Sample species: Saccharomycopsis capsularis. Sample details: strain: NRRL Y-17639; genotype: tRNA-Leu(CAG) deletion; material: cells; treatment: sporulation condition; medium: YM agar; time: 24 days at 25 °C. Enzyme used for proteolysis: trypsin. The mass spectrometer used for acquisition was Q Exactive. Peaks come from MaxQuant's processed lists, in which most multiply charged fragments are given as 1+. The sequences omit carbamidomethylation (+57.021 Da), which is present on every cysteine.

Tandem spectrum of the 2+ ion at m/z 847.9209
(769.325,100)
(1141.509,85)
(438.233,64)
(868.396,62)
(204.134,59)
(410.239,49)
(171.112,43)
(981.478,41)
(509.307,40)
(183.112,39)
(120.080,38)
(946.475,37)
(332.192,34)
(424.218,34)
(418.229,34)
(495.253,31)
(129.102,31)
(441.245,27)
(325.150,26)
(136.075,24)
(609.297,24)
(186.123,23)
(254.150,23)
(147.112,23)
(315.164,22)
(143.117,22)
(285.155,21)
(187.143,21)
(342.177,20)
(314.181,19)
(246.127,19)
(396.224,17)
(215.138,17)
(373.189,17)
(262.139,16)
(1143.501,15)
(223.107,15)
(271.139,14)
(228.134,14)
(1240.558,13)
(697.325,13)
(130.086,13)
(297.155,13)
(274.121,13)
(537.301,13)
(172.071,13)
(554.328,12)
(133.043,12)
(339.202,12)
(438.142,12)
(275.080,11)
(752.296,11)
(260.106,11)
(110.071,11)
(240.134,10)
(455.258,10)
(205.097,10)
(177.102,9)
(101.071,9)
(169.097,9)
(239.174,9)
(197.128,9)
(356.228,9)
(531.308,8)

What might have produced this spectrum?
{"IGLGNVCLVCNYQGK": "99%"}

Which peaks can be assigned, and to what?
147.112 -> y1 +K | 204.134 -> y2 +G | 332.192 -> y3 +Q | 495.253 -> y4 +Y | 609.297 -> y5 +N | 769.325 -> y6 +C | 868.396 -> y7 +V | 981.478 -> y8 +L | 1141.509 -> y9 +C | 171.112 -> b2 +IG | 455.258 -> b5 +LGN | 554.328 -> b6 +V | 129.102 -> y1-H2O | 130.086 -> y1-NH3 | 186.123 -> y2-H2O | 314.181 -> y3-H2O | 315.164 -> y3-NH3 | 752.296 -> y6-NH3 | 438.233 -> b5-NH3 | 537.301 -> b6-NH3 | 697.325 -> b7-NH3 | 143.117 -> a2 | 172.071 -> internal GN | 228.134 -> internal GLG | 246.127 -> internal CL-CO | 260.106 -> internal VC | 271.139 -> internal GNV | 274.121 -> internal CL | 275.080 -> internal CN | 285.155 -> internal LGN | 342.177 -> internal GLGN | 373.189 -> internal VCL | 438.142 -> internal CNY | 101.071 -> immonium Q | 133.043 -> immonium C(cam) | 136.075 -> immonium Y

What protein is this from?
Rei1 protein (DASC09_013270, A0AAV5QGT8, Saccharomycopsis crataegensis), residues 202 to 216.

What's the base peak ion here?
mz=769.325; ion=y6; description=the last 6 residues (CNYQGK), charge 1+

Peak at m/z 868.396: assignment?
m/z 868.396 is y7: the last 7 residues (VCNYQGK), charge 1+.